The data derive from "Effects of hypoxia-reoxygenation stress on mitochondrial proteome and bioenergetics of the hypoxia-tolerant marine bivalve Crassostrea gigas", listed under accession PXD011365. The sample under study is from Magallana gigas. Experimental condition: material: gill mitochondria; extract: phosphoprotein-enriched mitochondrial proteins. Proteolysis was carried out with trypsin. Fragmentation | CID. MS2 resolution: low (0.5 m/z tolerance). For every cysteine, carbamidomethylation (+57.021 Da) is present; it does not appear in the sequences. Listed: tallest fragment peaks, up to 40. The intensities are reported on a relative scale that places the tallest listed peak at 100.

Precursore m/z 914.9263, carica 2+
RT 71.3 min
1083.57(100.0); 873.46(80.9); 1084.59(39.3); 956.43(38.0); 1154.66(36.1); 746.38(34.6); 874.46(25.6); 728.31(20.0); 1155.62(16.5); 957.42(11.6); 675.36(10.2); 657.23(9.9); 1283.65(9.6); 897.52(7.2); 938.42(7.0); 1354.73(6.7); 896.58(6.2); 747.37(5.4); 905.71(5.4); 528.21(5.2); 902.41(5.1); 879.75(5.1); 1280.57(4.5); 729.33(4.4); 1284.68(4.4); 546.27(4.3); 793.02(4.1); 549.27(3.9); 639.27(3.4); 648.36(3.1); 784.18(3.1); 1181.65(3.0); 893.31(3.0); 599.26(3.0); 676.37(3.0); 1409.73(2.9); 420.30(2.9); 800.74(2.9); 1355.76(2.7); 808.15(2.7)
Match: DETEAEAPIPQVESGEK
Estimated confidence: 0.99
Competing matches: none close
Calculated mass: 1827.8374 Da; Mass error: +0.3 ppm; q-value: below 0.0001; Taxon: Magallana gigas; Order not shown by the fragments: D1-E2, T3-E4, P8-I9, P10-Q11, S14-K17
Fragment assignments: 420.30: y4 | 528.21: b5-H2O | 546.27: b5 | 549.27: y5 | 648.36: y6 | 657.23: b6-H2O | 675.36: b6 | 676.37: b6 isotope | 728.31: b7-H2O | 746.38: b7 | 747.37: b7 isotope | 793.02: y15^2+ | 873.46: y8 | 874.46: y8 isotope | 938.42: b9-H2O | 956.43: b9 | 957.42: b9 isotope | 1083.57: y10 | 1084.59: y10 isotope | 1154.66: y11 | 1155.62: y11 isotope | 1181.65: b11 | 1280.57: b12 | 1283.65: y12 | 1284.68: y12 isotope | 1354.73: y13 | 1355.76: y13 isotope | 1409.73: b13